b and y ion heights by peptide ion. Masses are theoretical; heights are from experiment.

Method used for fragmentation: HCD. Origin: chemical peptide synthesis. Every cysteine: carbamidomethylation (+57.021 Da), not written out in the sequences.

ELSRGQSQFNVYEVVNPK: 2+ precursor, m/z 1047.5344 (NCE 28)
147.113	47	y1
244.166	999	y2
358.208	410	y3
457.277	247	y4
556.345	148	y5
574.278	67	b10++
623.812	199	b11++
685.388	63	y6
705.344	56	b12++
758.379	56	b7
769.865	384	b13++
819.400	160	b14++
848.451	55	y7
868.934	49	b15++
926.471	151	y16++
983.013	72	y17++
1246.617	158	b11
1736.860	117	b15
1850.903	126	b16

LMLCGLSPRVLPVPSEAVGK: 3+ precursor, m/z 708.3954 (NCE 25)
147.113	28	y1
204.134	53	y2
245.132	618	b2
344.187	71	y7++
358.216	141	b3
374.240	26	y4
442.248	77	y9++
498.790	56	y10++
503.282	12	y5
514.773	16	b9++
518.247	46	b4
564.307	71	b10++
575.268	27	b5
590.314	16	y6
620.849	110	b11++
669.375	36	b12++
674.901	119	y13++
687.367	234	y7
688.352	111	b6
718.417	278	y14++
718.909	185	b13++
774.959	88	y15++
786.436	16	y8
803.470	567	y16++
883.485	949	y17++
883.488	949	y9
940.027	999	y18++
996.572	51	y10
1005.547	132	y19++
1240.690	23	b11

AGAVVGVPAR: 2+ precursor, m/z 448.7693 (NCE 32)
129.066	94	b2
175.119	100	y1
200.103	494	b3
299.171	263	b4
299.687	14	y6++
343.209	183	y3
398.240	15	b5
442.277	84	y4
455.261	16	b6
499.299	999	y5
598.367	985	y6
697.436	132	y7
768.473	20	y8
825.494	18	y9